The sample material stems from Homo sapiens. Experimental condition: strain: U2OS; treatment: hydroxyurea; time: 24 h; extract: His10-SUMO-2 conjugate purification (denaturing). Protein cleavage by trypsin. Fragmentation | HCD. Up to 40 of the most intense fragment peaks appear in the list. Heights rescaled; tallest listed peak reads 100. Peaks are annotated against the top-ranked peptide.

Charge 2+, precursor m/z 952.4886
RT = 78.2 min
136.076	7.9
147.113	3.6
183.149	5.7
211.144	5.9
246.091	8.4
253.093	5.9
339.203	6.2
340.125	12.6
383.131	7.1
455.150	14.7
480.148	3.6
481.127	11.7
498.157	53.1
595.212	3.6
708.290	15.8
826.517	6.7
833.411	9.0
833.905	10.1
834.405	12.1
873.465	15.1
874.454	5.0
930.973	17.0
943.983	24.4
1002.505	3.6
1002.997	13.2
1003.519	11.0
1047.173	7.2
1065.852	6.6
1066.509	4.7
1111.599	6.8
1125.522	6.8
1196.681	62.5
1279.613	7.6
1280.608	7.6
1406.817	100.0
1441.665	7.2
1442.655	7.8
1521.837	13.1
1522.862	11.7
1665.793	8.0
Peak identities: y_1 = 147.113; y_7 = 826.517; y_10 = 1196.681; y_12 = 1406.817; y_13 = 1521.837; y_15++ = 873.465; b_3 = 383.131; b_4 = 498.157; b_5 = 595.212; b_6 = 708.290; b_4-H2O = 480.148; prec-NH3++ = 943.983; int(PL-CO) = 183.149; int(PL) = 211.144; int(HD) = 253.093; int(SHD) = 340.125
Suggested sequence: (+43.01)-DSHDPLPSWAELLRPK 0.90
Modified residues: carbamylation on the N-terminus
Elemental formula: C85H130N24O26
Calculated monoisotopic mass: 1902.9588 Da
Error: +2.0 ppm
Intensity explained: 61%
Source protein: Pre-B-cell leukemia transcription factor-interacting protein 1 (PBXIP1, Q96AQ6)
Protein positions: 566-581
Organism: Homo sapiens